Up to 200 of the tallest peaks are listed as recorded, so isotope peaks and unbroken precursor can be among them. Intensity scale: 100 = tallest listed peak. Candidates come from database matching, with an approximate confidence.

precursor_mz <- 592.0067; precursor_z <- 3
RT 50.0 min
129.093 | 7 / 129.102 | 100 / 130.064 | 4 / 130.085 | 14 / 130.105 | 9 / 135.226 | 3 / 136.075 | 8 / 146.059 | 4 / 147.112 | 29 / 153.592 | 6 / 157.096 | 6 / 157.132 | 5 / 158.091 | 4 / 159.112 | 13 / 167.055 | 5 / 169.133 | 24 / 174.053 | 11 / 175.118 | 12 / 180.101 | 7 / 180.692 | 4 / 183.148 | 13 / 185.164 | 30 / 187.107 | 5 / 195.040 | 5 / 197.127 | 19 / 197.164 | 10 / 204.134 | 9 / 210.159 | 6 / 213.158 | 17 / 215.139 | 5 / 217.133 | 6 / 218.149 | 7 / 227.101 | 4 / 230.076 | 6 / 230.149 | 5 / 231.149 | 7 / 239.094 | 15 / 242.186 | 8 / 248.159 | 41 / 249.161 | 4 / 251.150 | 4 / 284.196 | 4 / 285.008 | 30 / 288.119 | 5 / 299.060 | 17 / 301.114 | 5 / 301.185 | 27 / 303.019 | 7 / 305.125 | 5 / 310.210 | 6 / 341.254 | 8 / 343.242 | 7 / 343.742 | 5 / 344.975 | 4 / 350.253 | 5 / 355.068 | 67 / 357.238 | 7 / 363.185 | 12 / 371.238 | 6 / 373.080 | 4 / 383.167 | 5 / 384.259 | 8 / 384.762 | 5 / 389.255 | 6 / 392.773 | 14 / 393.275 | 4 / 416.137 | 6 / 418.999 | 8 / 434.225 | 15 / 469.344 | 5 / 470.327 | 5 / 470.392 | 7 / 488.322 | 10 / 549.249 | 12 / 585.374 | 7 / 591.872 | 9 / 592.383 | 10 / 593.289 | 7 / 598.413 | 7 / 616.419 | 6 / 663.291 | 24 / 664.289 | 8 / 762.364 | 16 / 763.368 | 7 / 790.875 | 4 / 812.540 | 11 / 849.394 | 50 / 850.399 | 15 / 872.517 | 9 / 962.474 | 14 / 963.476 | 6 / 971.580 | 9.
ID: KVLKFPVISVNDADTK (99%)
Modified residues: none
Elemental formula: C81H136N20O24
Monoisotopic mass: 1773.0036 Da
Mass error: -3.0 ppm
Share of listed intensity explained: 44%
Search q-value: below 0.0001
Protein match: Adenosylhomocysteinase (ahcY, A0A0K2G8F8)
Residues: 165-180
Protein's organism: Nitrospira moscoviensis
Neutral mass: 1772.998 Da
Residues whose order the peaks leave open: K1-L3
Peak identities:
147.112	y1
248.159	y2
363.185	y3
434.225	y4
549.249	y5
663.291	y6
762.364	y7
849.394	y8
962.474	y9
341.254	b3
469.344	b4
616.419	b5
357.238	b6²⁺
812.540	b7
129.102	y1-H2O
130.085	y1-NH3
230.149	y2-H2O
210.159	b2-H2O
598.413	b5-H2O
288.119	ADT internal
301.114	NDA internal
310.210	PVI internal
389.255	LKF internal
416.137	NDAD internal
488.322	VLKF internal
130.105	y1-H2O M+1
249.161	y2 M+1
664.289	y6 M+1
763.368	y7 M+1
850.399	y8 M+1
963.476	y9 M+1

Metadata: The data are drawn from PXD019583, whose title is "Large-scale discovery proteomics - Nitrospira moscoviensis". The sample under study is from Nitrospira moscoviensis. Proteins were digested with trypsin. The data come from Q Exactive.